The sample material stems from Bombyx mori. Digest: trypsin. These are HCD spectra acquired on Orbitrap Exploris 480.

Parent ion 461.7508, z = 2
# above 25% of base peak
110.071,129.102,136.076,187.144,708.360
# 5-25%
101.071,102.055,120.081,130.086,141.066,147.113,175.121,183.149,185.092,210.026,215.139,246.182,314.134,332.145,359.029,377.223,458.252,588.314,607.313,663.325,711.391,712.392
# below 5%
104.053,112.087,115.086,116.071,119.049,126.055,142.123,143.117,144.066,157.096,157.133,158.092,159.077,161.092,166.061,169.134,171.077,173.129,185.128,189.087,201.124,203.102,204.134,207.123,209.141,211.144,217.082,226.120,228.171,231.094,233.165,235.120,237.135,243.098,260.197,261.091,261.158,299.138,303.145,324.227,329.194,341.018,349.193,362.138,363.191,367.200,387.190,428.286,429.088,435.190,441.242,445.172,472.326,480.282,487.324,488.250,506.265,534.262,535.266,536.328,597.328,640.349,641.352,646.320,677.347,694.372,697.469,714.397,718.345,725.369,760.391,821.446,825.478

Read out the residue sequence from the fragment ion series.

Precursor m/z 461.7508 at 2+ works out to 921.487 Da neutral mass.

y series, C-terminal end first, starting from the mass of water plus a proton (19.018):
y1 147.113: +128.095 = K
y2 246.182: +99.069 = V
y3 377.223: +131.041 = M
y4 506.265: +129.042 = E
y5 607.313: +101.048 = T
y6 708.360: +101.047 = T
y7 821.446: +113.086 = L/I
From the last y ion up to MH+: 101.05 = T

matched_peptide = TLTTEMVK; calculated_mass = 921.484 Da. The steps do not tell L from I, so the letters chosen there are not shown by the ladders.

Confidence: 99%
Marked peaks:
147.113	y1+
246.182	y2+
377.223	y3+
506.265	y4+
607.313	y5+
708.360	y6+
821.446	y7+
215.139	b2+
129.102	y1-H2O+
130.086	y1-NH3+
228.171	y2-H2O+
488.250	y4-H2O+
187.144	a2+
314.134	int(TTE-H2O)
332.145	int(TTE)
362.138	int(TEM)
102.055	immonium E
104.053	immonium M